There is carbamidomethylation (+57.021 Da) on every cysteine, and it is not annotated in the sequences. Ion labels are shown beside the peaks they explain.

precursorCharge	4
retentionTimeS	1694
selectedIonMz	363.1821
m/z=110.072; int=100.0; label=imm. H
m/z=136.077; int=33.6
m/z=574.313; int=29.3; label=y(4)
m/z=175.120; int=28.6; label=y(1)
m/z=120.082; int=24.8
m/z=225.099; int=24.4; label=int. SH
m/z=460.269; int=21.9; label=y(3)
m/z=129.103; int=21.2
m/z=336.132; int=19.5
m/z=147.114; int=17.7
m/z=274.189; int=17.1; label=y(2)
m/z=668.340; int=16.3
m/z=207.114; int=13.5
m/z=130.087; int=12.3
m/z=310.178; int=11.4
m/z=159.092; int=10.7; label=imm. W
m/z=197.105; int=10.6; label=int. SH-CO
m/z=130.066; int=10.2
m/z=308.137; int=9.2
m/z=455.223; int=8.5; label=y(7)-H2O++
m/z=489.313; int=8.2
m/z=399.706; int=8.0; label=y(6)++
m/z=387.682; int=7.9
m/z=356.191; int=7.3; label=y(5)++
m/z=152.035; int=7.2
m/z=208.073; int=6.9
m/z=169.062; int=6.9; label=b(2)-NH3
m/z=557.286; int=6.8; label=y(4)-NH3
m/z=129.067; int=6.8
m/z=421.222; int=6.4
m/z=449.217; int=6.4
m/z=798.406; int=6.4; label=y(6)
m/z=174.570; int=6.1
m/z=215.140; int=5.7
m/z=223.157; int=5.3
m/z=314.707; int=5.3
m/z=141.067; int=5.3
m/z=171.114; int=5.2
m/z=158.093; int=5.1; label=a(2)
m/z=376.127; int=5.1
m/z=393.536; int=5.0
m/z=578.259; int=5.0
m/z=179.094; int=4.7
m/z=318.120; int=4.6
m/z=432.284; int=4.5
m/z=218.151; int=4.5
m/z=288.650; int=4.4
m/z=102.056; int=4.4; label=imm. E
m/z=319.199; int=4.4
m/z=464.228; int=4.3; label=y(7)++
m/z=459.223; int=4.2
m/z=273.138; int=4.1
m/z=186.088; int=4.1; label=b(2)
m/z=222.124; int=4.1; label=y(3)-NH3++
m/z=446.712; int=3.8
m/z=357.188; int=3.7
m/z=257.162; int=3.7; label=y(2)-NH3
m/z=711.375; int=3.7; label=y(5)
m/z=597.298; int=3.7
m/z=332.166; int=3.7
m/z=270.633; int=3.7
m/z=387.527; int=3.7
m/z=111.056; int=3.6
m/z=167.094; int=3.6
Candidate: GQSHIESHNWVR
Match confidence: high, 99%
Mods: none
Intensity explained: 47%
Backbone bonds with an ion: 8 of 11
Taxon: Candida albicans
Observed mass: 1448.699 Da
Order taken from the database: G1-Q2, S3-I5

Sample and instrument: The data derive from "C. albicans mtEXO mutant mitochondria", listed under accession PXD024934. The sample was obtained from Candida albicans. Sample conditions: material: isolated mitochondria; extract: FASP trypsin digest. Proteins were proteolysed with trypsin. Spectra from LTQ Orbitrap Elite, fragmentation method HCD.